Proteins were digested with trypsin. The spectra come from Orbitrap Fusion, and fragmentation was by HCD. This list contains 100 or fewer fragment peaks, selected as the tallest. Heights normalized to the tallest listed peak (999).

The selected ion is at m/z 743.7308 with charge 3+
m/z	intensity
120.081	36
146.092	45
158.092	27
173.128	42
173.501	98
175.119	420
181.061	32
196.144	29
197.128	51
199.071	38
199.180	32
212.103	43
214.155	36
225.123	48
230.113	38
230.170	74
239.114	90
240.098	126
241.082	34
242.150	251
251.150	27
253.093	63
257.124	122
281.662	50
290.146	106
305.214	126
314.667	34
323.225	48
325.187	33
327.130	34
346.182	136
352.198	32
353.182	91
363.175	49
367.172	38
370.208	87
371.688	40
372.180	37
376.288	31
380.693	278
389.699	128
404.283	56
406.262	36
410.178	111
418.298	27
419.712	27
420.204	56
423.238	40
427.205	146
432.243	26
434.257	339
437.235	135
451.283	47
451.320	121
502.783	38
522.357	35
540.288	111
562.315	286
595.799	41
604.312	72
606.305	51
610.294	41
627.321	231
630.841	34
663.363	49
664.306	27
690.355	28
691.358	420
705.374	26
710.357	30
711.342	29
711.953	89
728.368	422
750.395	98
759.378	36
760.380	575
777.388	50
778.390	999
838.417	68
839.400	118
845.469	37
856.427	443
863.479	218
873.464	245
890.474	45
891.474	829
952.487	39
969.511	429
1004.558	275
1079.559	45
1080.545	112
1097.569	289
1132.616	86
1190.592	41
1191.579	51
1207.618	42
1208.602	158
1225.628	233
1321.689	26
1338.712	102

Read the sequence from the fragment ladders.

Precursor m/z 743.7308, charge 3+, neutral mass 2228.171 Da.

For the y series, read from the C-terminus and start from water plus a proton (19.018):
y1 175.119: +156.101 = R
y2 290.146: +115.027 = D
y3 427.205: +137.059 = H
y4 540.288: +113.083 = L/I
y5 627.321: +87.033 = S
y6 728.368: +101.047 = T
y7 856.427: +128.059 = Q
y8 969.511: +113.084 = L/I
y9 1097.569: +128.058 = Q
y10 1225.628: +128.059 = Q
y11 1338.712: +113.084 = L/I
Beyond the last y ion, up to the whole peptide (MH+): 890.47 = an open gap

b ladder, read from the N-terminal end, beginning with a proton (1.007):
b1 434.257: +433.250 = E with the terminal +304.21
b2 562.315: +128.058 = Q
b3 691.358: +129.043 = E
b4 778.390: +87.032 = S
b5 891.474: +113.084 = L/I
b6 1004.558: +113.084 = L/I
b7 1132.616: +128.058 = Q

Match = [TMTpro]-EQESIIQQLQTSLHDR, mass (calc.) = 2228.172 Da. These steps cannot tell L from I.

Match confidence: 0.99
Annotated peaks:
y1-NH3: 158.092
y1: 175.119
internal QT-H2O: 212.103
internal IQ-CO: 214.155
internal QT: 230.113
internal IQ: 242.150
internal LH: 251.150
internal HD: 253.093
internal QQ: 257.124
y2: 290.146
whole tag: 305.214
internal IQQ: 370.208
a1: 406.262
y3-NH3: 410.178
y7-H2O²⁺: 419.712
y7-NH3²⁺: 420.204
y3: 427.205
b1: 434.257
y4: 540.288
b2: 562.315
y10-H2O²⁺: 604.312
y5-NH3: 610.294
y5: 627.321
a3: 663.363
b3: 691.358
y6-H2O: 710.357
y6-NH3: 711.342
y6: 728.368
a4: 750.395
b4-H2O: 760.380
b4: 778.390
y7-H2O: 838.417
y7-NH3: 839.400
y7: 856.427
a5: 863.479
b5-H2O: 873.464
b5: 891.474
y8-NH3: 952.487
y8: 969.511
b6: 1004.558
y9-H2O: 1079.559
y9-NH3: 1080.545
y9: 1097.569
b7: 1132.616
y10-H2O: 1207.618
y10-NH3: 1208.602
y10: 1225.628
y11-NH3: 1321.689
y11: 1338.712